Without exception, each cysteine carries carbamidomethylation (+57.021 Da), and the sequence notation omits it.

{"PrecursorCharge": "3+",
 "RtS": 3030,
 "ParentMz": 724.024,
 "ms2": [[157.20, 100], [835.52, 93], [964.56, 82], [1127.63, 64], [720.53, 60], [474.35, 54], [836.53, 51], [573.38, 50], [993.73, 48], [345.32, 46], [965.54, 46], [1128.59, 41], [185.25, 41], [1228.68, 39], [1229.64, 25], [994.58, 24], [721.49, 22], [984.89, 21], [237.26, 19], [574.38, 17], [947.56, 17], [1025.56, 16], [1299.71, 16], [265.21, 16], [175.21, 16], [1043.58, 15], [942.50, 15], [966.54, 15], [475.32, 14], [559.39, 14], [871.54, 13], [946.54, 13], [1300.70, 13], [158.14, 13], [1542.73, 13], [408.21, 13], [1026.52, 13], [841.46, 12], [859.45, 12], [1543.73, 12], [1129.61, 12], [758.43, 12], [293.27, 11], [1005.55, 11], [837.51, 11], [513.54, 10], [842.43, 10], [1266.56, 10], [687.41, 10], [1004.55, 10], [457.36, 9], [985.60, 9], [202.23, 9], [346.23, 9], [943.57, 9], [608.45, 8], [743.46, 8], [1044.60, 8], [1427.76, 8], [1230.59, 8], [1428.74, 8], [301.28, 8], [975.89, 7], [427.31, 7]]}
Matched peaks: {"175.21": "y1+ +R", "345.32": "y3+ +GL", "474.35": "y4+ +E", "573.38": "y5+ +V", "720.53": "y6+ +F", "835.52": "y7+ +D", "964.56": "y8+ +E", "1127.63": "y9+ +Y", "1228.68": "y10+ +T", "1299.71": "y11+ +A", "1427.76": "y12+ +Q", "1542.73": "y13+ +D", "993.73": "y17++", "185.25": "b2+ +AI", "743.46": "b7+", "871.54": "b8+ +Q", "942.50": "b9+ +A", "1043.58": "b10+ +T", "457.36": "y4-NH3+", "946.54": "y8-H2O+", "947.56": "y8-NH3+", "427.31": "b8-H2O++", "1025.56": "b10-H2O+", "513.54": "b10-H2O++", "157.20": "a2+ or y1-H2O+", "475.32": "y4+ M+1", "574.38": "y5+ M+1", "721.49": "y6+ M+1", "836.53": "y7+ M+1", "943.57": "b9+ M+1", "965.54": "y8+ M+1", "1026.52": "b10-H2O+ M+1", "1044.60": "b10+ M+1", "1128.59": "y9+ M+1", "1229.64": "y10+ M+1", "1300.70": "y11+ M+1", "1428.74": "y12+ M+1", "1543.73": "y13+ M+1"}
ID: AISNNKDQATYEDFVEGLR
Conf.: 0.90
Modifications: none; Molecular formula: C93H144N26O34; Calculated mass: 2169.0338 Da; Intensity explained: 78%; Bonds covered: 13 of 18; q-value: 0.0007; Source protein: Myosin light chain 1/3, skeletal muscle isoform (MYL1, P05976); Protein positions: 119-137; Observed mass: 2169.050 Da; Order not fixed by the main ion series: A1-I2, S3-K6, G17-L18

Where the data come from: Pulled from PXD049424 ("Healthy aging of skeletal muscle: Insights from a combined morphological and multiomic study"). Sample origin: Homo sapiens. Experimental condition: material: skeletal muscle biopsy; clinical group: healthy (no neuromuscular disorder); extract: whole tissue protein lysate, tryptic digest. Proteolysis: trypsin. How were the spectra acquired? On Orbitrap Fusion Lumos, using HCD. Fragment m/z values are accurate only to about 0.5.